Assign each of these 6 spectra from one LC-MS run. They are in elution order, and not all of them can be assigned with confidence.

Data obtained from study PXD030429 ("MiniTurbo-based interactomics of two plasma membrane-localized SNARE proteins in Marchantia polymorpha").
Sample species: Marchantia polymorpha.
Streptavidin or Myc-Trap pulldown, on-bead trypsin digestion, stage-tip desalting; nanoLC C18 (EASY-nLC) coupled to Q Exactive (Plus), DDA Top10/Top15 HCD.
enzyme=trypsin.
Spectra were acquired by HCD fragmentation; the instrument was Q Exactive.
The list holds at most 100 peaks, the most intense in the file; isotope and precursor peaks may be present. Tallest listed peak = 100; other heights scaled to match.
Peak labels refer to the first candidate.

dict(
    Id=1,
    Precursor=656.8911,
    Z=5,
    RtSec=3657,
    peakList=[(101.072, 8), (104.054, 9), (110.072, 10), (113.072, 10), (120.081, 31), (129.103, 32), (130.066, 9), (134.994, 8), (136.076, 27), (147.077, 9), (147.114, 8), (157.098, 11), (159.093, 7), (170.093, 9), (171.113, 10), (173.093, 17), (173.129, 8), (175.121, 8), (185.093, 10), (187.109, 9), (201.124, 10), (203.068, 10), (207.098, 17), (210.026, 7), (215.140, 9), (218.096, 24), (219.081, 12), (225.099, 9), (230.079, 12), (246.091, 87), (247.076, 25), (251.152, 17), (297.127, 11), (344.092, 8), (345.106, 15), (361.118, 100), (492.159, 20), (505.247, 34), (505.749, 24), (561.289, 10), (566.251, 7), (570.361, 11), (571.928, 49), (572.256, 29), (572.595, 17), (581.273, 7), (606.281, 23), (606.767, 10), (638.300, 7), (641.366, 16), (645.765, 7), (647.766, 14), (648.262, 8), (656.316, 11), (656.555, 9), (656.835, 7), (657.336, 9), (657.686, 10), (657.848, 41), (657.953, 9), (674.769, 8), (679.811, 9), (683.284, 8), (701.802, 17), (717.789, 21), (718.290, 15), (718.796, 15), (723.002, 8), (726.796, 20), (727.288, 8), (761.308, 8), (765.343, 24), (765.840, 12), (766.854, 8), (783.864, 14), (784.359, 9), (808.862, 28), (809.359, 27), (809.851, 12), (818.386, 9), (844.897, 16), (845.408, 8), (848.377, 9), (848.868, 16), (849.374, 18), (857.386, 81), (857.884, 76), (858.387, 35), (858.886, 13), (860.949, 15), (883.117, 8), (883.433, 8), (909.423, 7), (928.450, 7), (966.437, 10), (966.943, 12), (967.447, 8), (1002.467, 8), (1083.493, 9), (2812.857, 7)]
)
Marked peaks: {"104.054": "imm(M)", "110.072": "imm(H)", "120.081": "imm(F)", "136.076": "imm(Y)", "159.093": "imm(W)", "175.121": "y1", "505.247": "y9++", "505.749": "y9++ isotope", "571.928": "y16+++", "581.273": "y4", "606.281": "y11++", "647.766": "b11++", "674.769": "b12-NH3++", "679.811": "y12++", "683.284": "b12++", "717.789": "b13-H2O++", "718.290": "b13-H2O++ isotope", "718.796": "b13-H2O++ 2nd isotope", "726.796": "b13++", "765.343": "y14++", "765.840": "y14++ isotope", "808.862": "y15++", "809.359": "y15++ isotope", "848.377": "y16-H2O++", "848.868": "y16-NH3++", "849.374": "y16-NH3++ isotope", "857.386": "y16++", "857.884": "y16++ isotope", "858.387": "y16++ 2nd isotope", "858.886": "y16++ 3rd isotope"}
Leading candidate: DKYAHM(ox)SGWSDASIPSGNFSDGAGSRENYR with an M+2 precursor
Reliability: 0.90

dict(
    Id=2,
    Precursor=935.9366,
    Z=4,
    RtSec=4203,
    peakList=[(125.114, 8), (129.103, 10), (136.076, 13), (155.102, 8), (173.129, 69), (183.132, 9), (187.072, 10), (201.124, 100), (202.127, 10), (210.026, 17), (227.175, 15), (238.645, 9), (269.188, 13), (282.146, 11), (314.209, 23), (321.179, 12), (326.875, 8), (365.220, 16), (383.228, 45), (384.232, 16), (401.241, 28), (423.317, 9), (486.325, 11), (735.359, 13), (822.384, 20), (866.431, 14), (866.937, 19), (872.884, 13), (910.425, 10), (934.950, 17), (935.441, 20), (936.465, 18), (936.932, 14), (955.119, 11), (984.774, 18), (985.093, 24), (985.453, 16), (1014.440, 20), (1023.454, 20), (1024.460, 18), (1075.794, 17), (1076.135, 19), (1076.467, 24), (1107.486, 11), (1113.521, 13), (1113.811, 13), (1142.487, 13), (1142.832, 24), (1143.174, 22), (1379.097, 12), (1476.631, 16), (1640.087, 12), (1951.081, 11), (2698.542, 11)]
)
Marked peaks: {"129.103": "y1-H2O", "173.129": "a2", "187.072": "GE internal", "201.124": "b2", "202.127": "b2 isotope", "227.175": "LI internal", "314.209": "b3", "321.179": "y3", "383.228": "b4-H2O", "384.232": "b4-H2O isotope", "401.241": "b4", "735.359": "y7", "822.384": "y8", "935.441": "prec++++", "984.774": "y28+++", "1023.454": "y10", "1024.460": "y10 isotope", "1075.794": "y31+++", "1076.135": "y31+++ isotope", "1076.467": "y31+++ 2nd isotope", "1113.521": "y32+++", "1142.487": "y33+++", "1476.631": "y28++"}
Leading candidate: SLISLGESPVC(cam)TESSHVSKSDEAESVNSSGIEDSSK with an M+2 precursor
Reliability: 0.90

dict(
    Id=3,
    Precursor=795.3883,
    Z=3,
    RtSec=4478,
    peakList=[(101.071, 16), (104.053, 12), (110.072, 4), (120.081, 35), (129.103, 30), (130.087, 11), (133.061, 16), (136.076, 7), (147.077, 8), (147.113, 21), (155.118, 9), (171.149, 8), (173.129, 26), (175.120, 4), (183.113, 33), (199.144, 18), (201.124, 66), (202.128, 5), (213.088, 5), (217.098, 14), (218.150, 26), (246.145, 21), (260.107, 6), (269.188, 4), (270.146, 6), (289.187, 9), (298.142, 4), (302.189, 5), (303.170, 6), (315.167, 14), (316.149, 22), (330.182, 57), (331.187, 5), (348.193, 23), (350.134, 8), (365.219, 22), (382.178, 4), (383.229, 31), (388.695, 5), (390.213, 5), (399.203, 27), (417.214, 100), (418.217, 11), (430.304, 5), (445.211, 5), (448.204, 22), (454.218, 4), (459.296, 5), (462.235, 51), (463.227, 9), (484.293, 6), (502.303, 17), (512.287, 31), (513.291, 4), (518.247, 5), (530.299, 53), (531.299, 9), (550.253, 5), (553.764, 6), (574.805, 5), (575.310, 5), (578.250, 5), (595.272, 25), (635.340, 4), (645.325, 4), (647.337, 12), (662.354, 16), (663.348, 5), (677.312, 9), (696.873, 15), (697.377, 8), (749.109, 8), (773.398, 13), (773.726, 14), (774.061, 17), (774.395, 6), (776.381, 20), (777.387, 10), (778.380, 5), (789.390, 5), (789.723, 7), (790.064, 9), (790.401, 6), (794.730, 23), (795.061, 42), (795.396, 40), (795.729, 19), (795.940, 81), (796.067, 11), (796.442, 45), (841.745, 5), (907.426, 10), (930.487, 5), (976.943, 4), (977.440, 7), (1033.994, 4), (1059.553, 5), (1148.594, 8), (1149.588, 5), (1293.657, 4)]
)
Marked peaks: {"101.071": "imm(Q)", "104.053": "imm(M)", "129.103": "y1-H2O", "130.087": "y1-NH3", "147.113": "y1", "201.124": "y2-NH3", "202.128": "y2-NH3 isotope", "217.098": "b3++", "218.150": "y2", "388.695": "b6++", "430.304": "y4", "445.211": "b7-H2O++", "454.218": "b7++", "518.247": "b8++", "553.764": "b9++", "574.805": "y10++", "575.310": "y10++ isotope", "677.312": "b5", "773.726": "prec-CH4SO+++", "774.061": "prec-CH4SO+++ isotope", "774.395": "prec-CH4SO+++ 2nd isotope", "776.381": "b6", "777.387": "b6 isotope", "795.061": "prec+++", "795.396": "prec+++ isotope", "795.729": "prec+++ 2nd isotope", "796.067": "prec+++ 3rd isotope", "907.426": "b7", "977.440": "b16++", "1148.594": "y10", "1149.588": "y10 isotope"}
Leading candidate: M(ox)REIMVMQAQ(deam)SC(cam)DLKDLVAK with an M+1 precursor
Reliability: 0.45
Alternatives: M(ox)REIMVMQAQSC(cam)DLKDLVAK with an M+2 precursor (prob. 0.20); MREIM(ox)VMQAQSC(cam)DLKDLVAK with an M+2 precursor (prob. 0.20)

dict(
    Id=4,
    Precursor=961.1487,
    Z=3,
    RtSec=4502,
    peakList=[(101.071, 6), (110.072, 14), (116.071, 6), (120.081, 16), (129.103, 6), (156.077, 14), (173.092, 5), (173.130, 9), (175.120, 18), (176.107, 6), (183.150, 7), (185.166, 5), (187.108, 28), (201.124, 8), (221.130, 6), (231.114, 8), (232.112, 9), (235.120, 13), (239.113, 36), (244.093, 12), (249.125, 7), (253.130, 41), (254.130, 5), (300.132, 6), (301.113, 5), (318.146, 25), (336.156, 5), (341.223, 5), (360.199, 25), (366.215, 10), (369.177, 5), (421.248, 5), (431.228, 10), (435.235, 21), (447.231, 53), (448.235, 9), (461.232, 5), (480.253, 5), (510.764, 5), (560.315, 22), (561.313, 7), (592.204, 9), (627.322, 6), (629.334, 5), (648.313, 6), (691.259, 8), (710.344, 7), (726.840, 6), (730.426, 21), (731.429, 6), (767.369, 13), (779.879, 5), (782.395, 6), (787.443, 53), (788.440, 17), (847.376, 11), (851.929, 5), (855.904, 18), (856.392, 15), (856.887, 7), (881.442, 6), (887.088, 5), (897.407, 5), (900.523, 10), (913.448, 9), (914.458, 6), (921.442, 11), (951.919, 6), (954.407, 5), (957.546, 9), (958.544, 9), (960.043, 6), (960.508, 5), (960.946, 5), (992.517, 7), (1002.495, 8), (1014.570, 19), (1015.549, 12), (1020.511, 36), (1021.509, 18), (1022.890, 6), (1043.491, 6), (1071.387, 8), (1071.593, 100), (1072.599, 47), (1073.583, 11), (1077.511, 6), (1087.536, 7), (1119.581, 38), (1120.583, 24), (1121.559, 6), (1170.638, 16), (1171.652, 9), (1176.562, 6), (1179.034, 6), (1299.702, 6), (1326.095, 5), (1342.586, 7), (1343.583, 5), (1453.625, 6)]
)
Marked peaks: {"101.071": "imm(Q)", "110.072": "imm(H)", "173.130": "IS-CO internal", "175.120": "y1", "187.108": "VS internal", "201.124": "IS internal", "239.113": "b2", "244.093": "NE internal", "301.113": "GNE internal", "360.199": "y3", "435.235": "b4", "447.231": "y4", "448.235": "y4 isotope", "510.764": "b11++", "560.315": "y5", "710.344": "b7", "730.426": "y7", "731.429": "y7 isotope", "767.369": "b8", "787.443": "y8", "788.440": "y8 isotope", "847.376": "b18-NH3++", "881.442": "y19++", "900.523": "y9", "921.442": "b10", "957.546": "y10", "958.544": "y10 isotope", "992.517": "a11", "1002.495": "b11-H2O", "1014.570": "y11", "1020.511": "b11", "1021.509": "b11 isotope", "1071.593": "y12", "1072.599": "y12 isotope", "1119.581": "b12", "1120.583": "b12 isotope", "1299.702": "y14"}
Leading candidate: HTPVSTSGPGVVGM(ox)SGNEVGGGLGGIISGQR with an M+1 precursor
Reliability: 0.98

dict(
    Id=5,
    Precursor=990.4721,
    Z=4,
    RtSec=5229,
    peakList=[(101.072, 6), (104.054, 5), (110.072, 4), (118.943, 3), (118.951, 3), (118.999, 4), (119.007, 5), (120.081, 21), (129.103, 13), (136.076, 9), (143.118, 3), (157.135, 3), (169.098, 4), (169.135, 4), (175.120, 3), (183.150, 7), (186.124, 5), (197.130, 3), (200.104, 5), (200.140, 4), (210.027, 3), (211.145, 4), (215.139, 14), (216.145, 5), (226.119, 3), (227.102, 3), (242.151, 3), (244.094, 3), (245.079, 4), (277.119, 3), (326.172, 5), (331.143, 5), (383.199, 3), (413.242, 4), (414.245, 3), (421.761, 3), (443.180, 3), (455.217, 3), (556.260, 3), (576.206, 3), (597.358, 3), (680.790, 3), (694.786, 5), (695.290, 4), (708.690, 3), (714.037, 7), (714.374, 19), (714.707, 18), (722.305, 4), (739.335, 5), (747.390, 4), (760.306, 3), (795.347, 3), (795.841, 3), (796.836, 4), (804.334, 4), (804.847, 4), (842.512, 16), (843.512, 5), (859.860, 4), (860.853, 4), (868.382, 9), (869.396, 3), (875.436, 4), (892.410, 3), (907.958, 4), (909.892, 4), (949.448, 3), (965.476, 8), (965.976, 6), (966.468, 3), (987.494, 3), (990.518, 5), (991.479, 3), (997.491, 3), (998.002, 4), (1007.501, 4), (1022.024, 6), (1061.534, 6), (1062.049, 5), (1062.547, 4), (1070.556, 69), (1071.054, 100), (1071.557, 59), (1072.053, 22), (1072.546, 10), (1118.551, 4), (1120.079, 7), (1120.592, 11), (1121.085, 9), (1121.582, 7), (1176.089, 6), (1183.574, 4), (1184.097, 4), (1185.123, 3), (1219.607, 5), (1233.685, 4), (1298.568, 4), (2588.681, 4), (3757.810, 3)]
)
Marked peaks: {"101.072": "imm(Q)", "104.054": "imm(M)", "110.072": "imm(H)", "120.081": "imm(F)", "129.103": "y1-H2O", "136.076": "imm(Y)", "326.172": "PID internal", "331.143": "MAQ internal", "413.242": "y7-NH3++", "421.761": "y7++", "455.217": "PIDE internal", "694.786": "b11++", "695.290": "b11++ isotope", "714.037": "y18+++", "714.374": "y18+++ isotope", "714.707": "y18+++ 2nd isotope", "722.305": "b6-NH3", "739.335": "b6", "760.306": "b12++", "842.512": "y7", "843.512": "y7 isotope", "859.860": "b14++", "868.382": "b7", "907.958": "y15++", "965.476": "y16++", "965.976": "y16++ isotope", "1022.024": "y17++", "1061.534": "y18-H2O++", "1062.049": "y18-NH3++", "1062.547": "y18-NH3++ isotope", "1070.556": "y18++", "1071.054": "y18++ isotope", "1071.557": "y18++ 2nd isotope", "1072.053": "y18++ 3rd isotope", "1120.079": "y19++", "1120.592": "y9", "1184.097": "y20++", "1233.685": "y10"}
Leading candidate: FGKYDQEFEDEMAQVPIDESVEHLYDTRPIVEK with an M+2 precursor
Reliability: 0.90

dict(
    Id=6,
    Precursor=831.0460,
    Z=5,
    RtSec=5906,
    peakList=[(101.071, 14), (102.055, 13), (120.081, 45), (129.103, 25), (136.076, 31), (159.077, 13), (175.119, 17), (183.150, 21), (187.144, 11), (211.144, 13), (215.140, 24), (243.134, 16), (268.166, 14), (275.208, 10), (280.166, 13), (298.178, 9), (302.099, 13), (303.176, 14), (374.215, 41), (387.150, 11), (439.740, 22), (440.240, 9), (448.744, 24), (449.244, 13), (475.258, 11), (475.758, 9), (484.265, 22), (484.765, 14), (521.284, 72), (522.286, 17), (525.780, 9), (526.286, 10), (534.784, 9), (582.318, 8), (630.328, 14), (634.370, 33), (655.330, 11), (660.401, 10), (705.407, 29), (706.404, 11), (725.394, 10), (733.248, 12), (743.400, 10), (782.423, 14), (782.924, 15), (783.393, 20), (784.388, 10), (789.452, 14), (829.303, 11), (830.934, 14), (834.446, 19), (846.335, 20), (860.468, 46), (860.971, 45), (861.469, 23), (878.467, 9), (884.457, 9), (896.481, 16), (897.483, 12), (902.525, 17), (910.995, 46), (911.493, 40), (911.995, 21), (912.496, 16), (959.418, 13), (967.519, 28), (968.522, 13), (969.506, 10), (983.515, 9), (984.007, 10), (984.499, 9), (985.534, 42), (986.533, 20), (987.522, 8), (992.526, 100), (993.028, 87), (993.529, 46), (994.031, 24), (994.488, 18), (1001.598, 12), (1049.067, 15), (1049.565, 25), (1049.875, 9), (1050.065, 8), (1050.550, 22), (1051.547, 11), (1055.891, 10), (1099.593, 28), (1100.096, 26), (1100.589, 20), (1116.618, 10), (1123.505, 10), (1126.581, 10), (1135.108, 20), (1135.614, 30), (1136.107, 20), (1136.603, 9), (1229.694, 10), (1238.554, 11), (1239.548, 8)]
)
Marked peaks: {"101.071": "imm(Q)", "102.055": "a1", "129.103": "y1-H2O", "136.076": "imm(Y)", "159.077": "SA internal", "183.150": "PL-CO internal", "211.144": "PL internal", "215.140": "a2", "243.134": "b2", "275.208": "y2", "298.178": "b5-NH3++", "387.150": "EEQ internal", "448.744": "b8-H2O++", "449.244": "b8-H2O++ isotope", "484.265": "b9-H2O++", "484.765": "b9-H2O++ isotope", "526.286": "PLSVE internal", "655.330": "PLSVEE internal", "660.401": "y6", "725.394": "y13++", "782.423": "y14++", "782.924": "y14++ isotope", "789.452": "y7", "860.468": "y16++", "860.971": "y16++ isotope", "861.469": "y16++ 2nd isotope", "884.457": "b16++", "896.481": "b8-H2O", "897.483": "b8-H2O isotope", "902.525": "y8", "910.995": "y17++", "911.493": "y17++ isotope", "911.995": "y17++ 2nd isotope", "912.496": "y17++ 3rd isotope", "967.519": "b9-H2O", "968.522": "b9-H2O isotope", "983.515": "y18-H2O++", "985.534": "b9", "986.533": "b9 isotope", "992.526": "y18++", "993.028": "y18++ isotope", "993.529": "y18++ 2nd isotope", "994.031": "y18++ 3rd isotope", "1001.598": "y9", "1049.067": "y19++", "1049.565": "y19++ isotope", "1050.065": "y19++ 2nd isotope", "1099.593": "y20++", "1100.096": "y20++ isotope", "1100.589": "y20++ 2nd isotope", "1116.618": "y10", "1135.108": "y21++", "1135.614": "y21++ isotope", "1136.107": "y21++ 2nd isotope", "1136.603": "y21++ 3rd isotope", "1229.694": "y11"}
Leading candidate: ELLKQSQSAPLSVEEQIATIYTGVNGYLDVLETGQVKK with an M+2 precursor
Reliability: 0.98